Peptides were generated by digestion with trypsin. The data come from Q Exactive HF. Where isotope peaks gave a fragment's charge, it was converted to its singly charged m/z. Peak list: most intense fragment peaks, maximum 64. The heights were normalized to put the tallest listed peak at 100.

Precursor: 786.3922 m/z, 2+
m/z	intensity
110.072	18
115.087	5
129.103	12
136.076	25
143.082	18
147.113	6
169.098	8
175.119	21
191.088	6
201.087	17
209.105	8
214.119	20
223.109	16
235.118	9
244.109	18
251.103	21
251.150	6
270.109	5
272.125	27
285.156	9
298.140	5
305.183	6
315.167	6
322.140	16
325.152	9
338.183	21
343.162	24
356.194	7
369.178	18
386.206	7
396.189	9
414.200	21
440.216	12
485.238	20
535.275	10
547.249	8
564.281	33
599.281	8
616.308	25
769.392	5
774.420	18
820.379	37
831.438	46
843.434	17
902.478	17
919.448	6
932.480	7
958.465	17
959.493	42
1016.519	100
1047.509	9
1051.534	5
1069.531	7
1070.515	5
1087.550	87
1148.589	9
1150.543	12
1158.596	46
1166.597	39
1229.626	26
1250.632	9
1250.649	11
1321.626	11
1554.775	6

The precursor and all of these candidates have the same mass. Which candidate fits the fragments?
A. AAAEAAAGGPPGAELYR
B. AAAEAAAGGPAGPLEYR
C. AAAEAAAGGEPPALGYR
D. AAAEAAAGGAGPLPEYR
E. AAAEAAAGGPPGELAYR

Candidate D, AAAEAAAGGAGPLPEYR. The number of matched b and y ions is 13 for A, 13 for B, 13 for C, 16 for D and 13 for E.

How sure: confident, 99%
Peak annotations: 115.087: a_2; 136.076: imm Y; 143.082: b_2; 175.119: y_1; 201.087: int AE; 214.119: b_3; 272.125: int AAE; 315.167: a_4; 325.152: b_4-H2O; 338.183: y_2; 343.162: b_4; 386.206: a_5; 396.189: b_5-H2O; 414.200: b_5; 485.238: b_6; 535.275: y_11-H2O^2; 547.249: y_4-NH3; 564.281: y_4; 774.420: y_6; 831.438: y_7; 902.478: y_8; 959.493: y_9; 1016.519: y_10; 1087.550: y_11; 1158.596: y_12; 1229.626: y_13